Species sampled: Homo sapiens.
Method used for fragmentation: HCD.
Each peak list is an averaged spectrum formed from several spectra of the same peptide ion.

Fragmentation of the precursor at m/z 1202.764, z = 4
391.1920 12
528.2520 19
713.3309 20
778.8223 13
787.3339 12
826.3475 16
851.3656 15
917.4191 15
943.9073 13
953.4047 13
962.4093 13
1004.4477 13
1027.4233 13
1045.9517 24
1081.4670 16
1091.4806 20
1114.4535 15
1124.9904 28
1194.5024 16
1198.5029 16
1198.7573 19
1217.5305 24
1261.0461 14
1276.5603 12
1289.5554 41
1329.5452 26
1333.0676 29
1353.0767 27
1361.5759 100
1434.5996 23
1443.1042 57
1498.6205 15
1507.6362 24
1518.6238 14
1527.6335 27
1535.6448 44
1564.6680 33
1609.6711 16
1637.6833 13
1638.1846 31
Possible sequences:
  QTSGFGQHGSGSSQSTGFGQYGSGSGQSAGFGQHGSGSGQSSGFGQHESR (confidence 90%)
Modifications: none | Intensity explained: 90% | Bonds covered: 22 of 49 | Protein's organism: Homo sapiens | Stretches of unproven order: Q1-T16, G17-F18, G19-Q20, G26-Q27, G30-F31, G32-Q33, S36-S38, G39-Q40, G43-F44, G45-Q46, E48-R50
Labelled peaks:
mz,ion
1361.5759,y(29)++
1443.1042,y(30)++
1535.6448,y(32)++
1289.5554,y(27)++
1564.6680,y(16)+
1638.1846,y(34)++ iso1
1333.0676,y(28)++
1124.9904,y(23)++
1353.0767,y(29)-NH3++
1329.5452,b(14)-NH3+
1045.9517,y(21)++
1217.5305,y(25)++
1507.6362,y(15)+
1434.5996,y(30)-NH3++
1091.4806,y(10)+
713.3309,y(6)+
528.2520,y(4)+
1198.7573,precursor-NH3++++ iso1
826.3475,b(8)-NH3+
1081.4670,y(22)++
1198.5029,precursor-NH3++++
851.3656,y(17)++
1114.4535,b(12)-NH3+
1498.6205,y(31)-NH3++
917.4191,y(8)+
1261.0461,y(26)++
1027.4233,b(11)-NH3+
1004.4477,y(9)+
1637.6833,y(34)++
962.4093,b(20)++
943.9073,y(19)++
953.4047,b(20)-H2O++
1276.5603,y(12)+
787.3339,b(17)-H2O++
391.1920,y(3)+